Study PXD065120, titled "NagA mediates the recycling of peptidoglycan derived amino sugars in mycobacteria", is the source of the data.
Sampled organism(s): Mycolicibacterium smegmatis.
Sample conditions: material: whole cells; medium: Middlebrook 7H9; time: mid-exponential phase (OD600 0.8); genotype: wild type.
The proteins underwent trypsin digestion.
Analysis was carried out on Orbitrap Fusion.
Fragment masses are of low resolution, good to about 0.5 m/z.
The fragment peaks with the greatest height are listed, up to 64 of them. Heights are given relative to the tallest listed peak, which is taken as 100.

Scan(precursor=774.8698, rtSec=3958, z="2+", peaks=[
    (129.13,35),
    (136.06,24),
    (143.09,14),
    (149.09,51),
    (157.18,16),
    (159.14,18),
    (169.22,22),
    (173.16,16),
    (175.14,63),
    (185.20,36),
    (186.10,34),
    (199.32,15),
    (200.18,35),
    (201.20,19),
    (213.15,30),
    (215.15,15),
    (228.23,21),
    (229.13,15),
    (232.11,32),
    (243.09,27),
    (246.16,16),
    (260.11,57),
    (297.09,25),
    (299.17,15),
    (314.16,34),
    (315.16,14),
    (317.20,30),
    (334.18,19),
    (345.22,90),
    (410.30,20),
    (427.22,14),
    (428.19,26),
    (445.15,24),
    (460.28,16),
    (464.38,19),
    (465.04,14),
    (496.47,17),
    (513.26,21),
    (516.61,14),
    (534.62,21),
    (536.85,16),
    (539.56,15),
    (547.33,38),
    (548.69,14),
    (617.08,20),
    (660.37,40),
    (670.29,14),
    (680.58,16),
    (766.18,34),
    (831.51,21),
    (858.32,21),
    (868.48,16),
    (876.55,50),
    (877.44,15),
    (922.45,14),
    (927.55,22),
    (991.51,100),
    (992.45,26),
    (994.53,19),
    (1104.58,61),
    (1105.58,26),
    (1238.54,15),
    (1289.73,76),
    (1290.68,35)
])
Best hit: MQGQLDTDLSDLGR
Probability: 0.99
Other possibilities: n/a
Modified residues: none | Formula: C62H105N19O25S | Explained intensity: 54% | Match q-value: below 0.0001 | Protein: Phosphoglycerate mutase (MSMEI_4467, I7GCI6) | Location: 22-35 | Taxon: Mycolicibacterium smegmatis | Stretches of unproven order: M1-Q2, T7-D8, L12-G13
Peak identities: 157.18 [y1-H2O] | 175.14 [y1] | 215.15 [y2-NH3] | 232.11 [a2 or y2] | 243.09 [b2-NH3] | 260.11 [b2] | 299.17 [b3-H2O] | 317.20 [b3] | 345.22 [y3] | 427.22 [b4-H2O] | 428.19 [b4-NH3] | 445.15 [b4] | 460.28 [y4] | 496.47 [y9^2] | 547.33 [y5] | 617.08 [y11^2] | 660.37 [y6] | 766.18 [p-H2O^2] | 876.55 [y8] | 877.44 [y8+i] | 991.51 [y9] | 992.45 [y9+i] | 1104.58 [y10] | 1105.58 [y10+i] | 1289.73 [y12] | 1290.68 [y12+i]